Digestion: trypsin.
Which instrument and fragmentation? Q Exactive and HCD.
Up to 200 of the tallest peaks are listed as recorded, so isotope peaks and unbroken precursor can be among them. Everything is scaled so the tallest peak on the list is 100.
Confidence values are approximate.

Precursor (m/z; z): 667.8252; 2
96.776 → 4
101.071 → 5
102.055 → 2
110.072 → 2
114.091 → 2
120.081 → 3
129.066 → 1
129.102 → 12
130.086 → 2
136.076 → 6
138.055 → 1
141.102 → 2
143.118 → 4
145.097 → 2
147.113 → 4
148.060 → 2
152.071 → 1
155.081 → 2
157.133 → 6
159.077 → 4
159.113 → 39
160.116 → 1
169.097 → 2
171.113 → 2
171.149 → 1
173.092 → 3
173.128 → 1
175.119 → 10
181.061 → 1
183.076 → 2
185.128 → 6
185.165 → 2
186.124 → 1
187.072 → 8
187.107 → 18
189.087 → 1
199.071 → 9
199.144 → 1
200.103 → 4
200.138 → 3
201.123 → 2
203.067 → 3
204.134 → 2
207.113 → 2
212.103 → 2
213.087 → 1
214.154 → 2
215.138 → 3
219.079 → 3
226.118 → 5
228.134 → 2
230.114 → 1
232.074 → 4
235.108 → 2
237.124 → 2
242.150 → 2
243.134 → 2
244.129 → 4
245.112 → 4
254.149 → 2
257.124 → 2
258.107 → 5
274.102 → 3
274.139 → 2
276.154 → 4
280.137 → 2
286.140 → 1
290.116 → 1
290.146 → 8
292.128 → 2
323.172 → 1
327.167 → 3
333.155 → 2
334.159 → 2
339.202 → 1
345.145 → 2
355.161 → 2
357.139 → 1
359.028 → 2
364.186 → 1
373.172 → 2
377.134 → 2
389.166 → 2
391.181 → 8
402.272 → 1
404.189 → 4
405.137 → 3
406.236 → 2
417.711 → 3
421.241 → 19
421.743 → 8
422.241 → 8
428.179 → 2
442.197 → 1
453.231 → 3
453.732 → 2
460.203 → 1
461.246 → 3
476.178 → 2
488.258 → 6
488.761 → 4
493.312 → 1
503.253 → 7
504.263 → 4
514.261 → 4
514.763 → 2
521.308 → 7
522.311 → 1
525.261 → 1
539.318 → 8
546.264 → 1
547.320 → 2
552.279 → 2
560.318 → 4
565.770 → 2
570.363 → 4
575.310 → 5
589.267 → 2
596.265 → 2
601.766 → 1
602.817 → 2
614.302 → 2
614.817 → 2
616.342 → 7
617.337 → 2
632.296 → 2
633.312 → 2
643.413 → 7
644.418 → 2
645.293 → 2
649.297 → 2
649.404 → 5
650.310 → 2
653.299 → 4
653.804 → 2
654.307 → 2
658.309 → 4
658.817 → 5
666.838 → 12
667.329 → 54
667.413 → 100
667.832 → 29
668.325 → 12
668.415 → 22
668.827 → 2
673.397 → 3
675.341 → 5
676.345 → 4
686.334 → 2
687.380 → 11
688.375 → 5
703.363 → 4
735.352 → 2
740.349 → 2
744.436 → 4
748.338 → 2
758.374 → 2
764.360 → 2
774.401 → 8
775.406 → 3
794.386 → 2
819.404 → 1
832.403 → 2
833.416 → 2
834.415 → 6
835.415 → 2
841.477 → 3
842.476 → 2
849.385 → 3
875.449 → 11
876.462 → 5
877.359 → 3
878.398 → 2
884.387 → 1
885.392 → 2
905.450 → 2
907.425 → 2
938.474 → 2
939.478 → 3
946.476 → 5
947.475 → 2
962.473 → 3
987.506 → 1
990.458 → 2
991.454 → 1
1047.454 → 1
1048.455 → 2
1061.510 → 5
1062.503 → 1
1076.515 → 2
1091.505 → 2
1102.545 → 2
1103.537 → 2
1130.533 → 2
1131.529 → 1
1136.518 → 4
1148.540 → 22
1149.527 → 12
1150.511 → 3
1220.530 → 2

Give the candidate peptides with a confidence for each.
1. SVSDATAQAIDKE [almost certain, 99%]

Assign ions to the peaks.
  159.113 a2
  1148.540 y11
  187.107 b2
  875.449 y8
  391.181 y3
  774.401 y7
  575.310 y5
  946.476 y9
  226.118 ATA-H2O internal
  658.817 p-H2O^2+
  101.071 immonium Q
  1061.510 y10
  504.263 y4
  276.154 y2
  703.363 y6
  244.129 ATA internal
  775.406 y7 13C
  274.102 SDA internal
  148.060 y1
  102.055 immonium E
  686.334 y6-NH3
  169.097 b2-H2O
  373.172 y3-H2O
  632.296 b7
  274.139 b3
  1130.533 y11-H2O
  389.166 b4
  565.770 y11-H2O^2+
  947.475 y9 13C
  460.203 b5
  442.197 b5-H2O
  160.116 a2 13C
  1131.529 y11-H2O 13C

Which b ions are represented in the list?
b2, b3, b4, b5 and b7.